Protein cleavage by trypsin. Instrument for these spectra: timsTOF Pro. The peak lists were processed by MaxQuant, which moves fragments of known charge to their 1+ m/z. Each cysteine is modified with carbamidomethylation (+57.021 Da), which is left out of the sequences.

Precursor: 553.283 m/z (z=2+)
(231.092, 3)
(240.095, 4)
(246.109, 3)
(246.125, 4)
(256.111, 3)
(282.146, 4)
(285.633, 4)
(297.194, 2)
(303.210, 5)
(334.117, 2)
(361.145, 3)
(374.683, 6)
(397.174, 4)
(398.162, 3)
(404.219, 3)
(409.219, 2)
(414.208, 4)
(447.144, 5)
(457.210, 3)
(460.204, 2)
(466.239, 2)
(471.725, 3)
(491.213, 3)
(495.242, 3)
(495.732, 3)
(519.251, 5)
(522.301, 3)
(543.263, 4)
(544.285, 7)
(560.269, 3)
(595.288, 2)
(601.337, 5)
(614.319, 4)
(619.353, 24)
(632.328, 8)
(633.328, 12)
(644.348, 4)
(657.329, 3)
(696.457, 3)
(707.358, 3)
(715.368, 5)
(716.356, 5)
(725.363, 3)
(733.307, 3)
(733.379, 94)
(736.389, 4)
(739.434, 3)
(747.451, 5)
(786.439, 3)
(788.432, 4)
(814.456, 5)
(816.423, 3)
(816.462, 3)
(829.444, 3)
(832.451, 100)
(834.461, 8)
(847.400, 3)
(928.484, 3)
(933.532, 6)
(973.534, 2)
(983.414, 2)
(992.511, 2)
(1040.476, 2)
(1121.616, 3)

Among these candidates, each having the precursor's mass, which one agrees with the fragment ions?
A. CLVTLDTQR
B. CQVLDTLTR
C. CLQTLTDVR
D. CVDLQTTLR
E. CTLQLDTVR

A - CLVTLDTQR.

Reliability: 0.99
Explained peaks: 404.22 = y3+ | 519.25 = y4+ | 632.33 = y5+ | 733.38 = y6+ | 832.45 = y7+ | 614.32 = y5-H2O+ | 715.37 = y6-H2O+ | 716.36 = y6-NH3+ | 814.46 = y7-H2O+ | 256.11 = b2-H2O+ | 246.13 = a2+ | 544.29 = parent-H2O++